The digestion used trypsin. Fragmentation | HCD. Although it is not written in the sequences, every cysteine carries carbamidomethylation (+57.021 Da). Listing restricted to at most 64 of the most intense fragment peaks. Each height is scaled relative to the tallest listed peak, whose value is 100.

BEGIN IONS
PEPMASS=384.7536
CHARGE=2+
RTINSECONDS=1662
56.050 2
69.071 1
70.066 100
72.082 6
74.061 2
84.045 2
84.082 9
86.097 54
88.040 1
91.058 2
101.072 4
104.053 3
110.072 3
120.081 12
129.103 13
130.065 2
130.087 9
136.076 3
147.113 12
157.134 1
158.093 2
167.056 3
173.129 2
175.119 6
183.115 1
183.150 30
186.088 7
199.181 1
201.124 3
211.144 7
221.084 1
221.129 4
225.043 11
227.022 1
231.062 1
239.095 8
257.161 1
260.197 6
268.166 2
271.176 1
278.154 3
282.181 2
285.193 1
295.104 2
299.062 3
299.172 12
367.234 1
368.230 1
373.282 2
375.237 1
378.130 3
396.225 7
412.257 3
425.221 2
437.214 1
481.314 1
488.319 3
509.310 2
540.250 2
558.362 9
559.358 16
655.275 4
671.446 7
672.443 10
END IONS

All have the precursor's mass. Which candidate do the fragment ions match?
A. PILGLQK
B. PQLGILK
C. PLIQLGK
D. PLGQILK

Answer: D
The matched b and y ions number 4 for A, 6 for B, 4 for C and 9 for D.

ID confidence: 95%
Marked peaks: {"P immonium": 70.066, "L/I immonium": 86.097, "a2": 183.150, "y1-H2O": 129.103, "y1": 147.113, "internal-LGQ": 299.172, "y5": 558.362, "K-NH3 immonium": 84.082, "y1-NH3": 130.087, "b2": 211.144, "b4": 396.225, "y6": 671.446, "internal-GQ": 186.088, "y2": 260.197, "Q immonium": 101.072, "internal-LGQI": 412.257, "internal-GQ-CO": 158.093, "b5": 509.310, "y3": 373.282, "Q-NH3 immonium": 84.045, "b3": 268.166, "a5": 481.314, "a4": 368.230}